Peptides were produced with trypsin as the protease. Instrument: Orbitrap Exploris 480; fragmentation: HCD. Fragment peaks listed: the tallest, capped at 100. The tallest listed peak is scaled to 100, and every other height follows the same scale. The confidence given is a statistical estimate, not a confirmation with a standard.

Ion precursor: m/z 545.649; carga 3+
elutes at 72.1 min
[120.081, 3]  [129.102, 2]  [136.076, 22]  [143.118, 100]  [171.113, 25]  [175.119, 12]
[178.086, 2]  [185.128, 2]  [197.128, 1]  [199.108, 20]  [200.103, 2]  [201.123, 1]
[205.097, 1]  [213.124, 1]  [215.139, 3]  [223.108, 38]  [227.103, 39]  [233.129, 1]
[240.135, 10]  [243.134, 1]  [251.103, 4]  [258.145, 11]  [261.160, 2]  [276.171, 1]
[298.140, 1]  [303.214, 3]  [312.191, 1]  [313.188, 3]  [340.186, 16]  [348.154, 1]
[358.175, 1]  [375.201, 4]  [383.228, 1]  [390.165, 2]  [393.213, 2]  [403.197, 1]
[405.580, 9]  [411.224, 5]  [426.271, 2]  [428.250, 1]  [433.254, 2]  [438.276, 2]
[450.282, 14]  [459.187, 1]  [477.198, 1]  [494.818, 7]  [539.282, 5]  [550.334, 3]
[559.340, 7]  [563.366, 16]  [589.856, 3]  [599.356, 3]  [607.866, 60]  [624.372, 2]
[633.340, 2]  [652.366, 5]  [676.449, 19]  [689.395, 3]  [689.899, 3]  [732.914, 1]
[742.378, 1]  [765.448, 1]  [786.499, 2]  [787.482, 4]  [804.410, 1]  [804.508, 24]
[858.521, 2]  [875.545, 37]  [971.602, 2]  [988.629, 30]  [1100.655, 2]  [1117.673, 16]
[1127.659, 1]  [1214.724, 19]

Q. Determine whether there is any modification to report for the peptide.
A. None to report.

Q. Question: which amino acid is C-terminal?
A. Arginine [R].

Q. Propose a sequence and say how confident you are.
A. GISYPELAQLIFKR
Certainty: 0.99

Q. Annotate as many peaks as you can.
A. 120.08 -> Imm-F | 136.08 -> Imm-Y | 143.12 -> a2 | 171.11 -> b2 | 175.12 -> y1 | 185.13 -> LA internal | 199.11 -> PE-CO internal | 200.10 -> AQ internal | 201.12 -> IS internal | 215.14 -> EL-CO internal | 223.11 -> SY-CO internal | 227.10 -> PE internal | 240.14 -> b3-H2O | 243.13 -> EL internal | 251.10 -> SY internal | 258.15 -> b3 | 261.16 -> IF internal | 276.17 -> FK internal | 303.21 -> y2 | 313.19 -> LAQ internal | 340.19 -> PEL internal | 348.15 -> SYP internal | 390.17 -> YPE internal | 403.20 -> b4-H2O | 411.22 -> PELA internal | 426.27 -> LAQL internal | 433.25 -> y3-NH3 | 438.28 -> y7 2+ | 450.28 -> y3 | 477.20 -> SYPE internal | 494.82 -> y8 2+ | 539.28 -> PELAQ internal | 550.33 -> y9-H2O 2+ | 559.34 -> y9 2+ | 563.37 -> y4 | 599.36 -> y10-NH3 2+ | 607.87 -> y10 2+ | 652.37 -> PELAQL internal | 676.45 -> y5 | 689.40 -> y11 2+ | 689.90 -> y11 2+ isotope | 732.91 -> y12 2+ | 742.38 -> b7-H2O | 787.48 -> y6-NH3 | 804.51 -> y6 | 858.52 -> y7-NH3 | 875.55 -> y7 | 971.60 -> y8-NH3 | 988.63 -> y8 | 1100.66 -> y9-NH3 | 1117.67 -> y9 | 1214.72 -> y10

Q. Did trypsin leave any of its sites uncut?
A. It contains 1, located after K13.

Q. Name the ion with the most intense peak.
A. That peak, m/z 143.118, is a2: the first 2 residues (GI), charge 1+, minus CO.

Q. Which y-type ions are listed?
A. y1, y2, y3, y4, y5, y6, y7, y8, y9, y10, y11 and y12.

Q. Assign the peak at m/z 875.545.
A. Identity of m/z 875.545: y7 - the last 7 residues (AQLIFKR), charge 1+.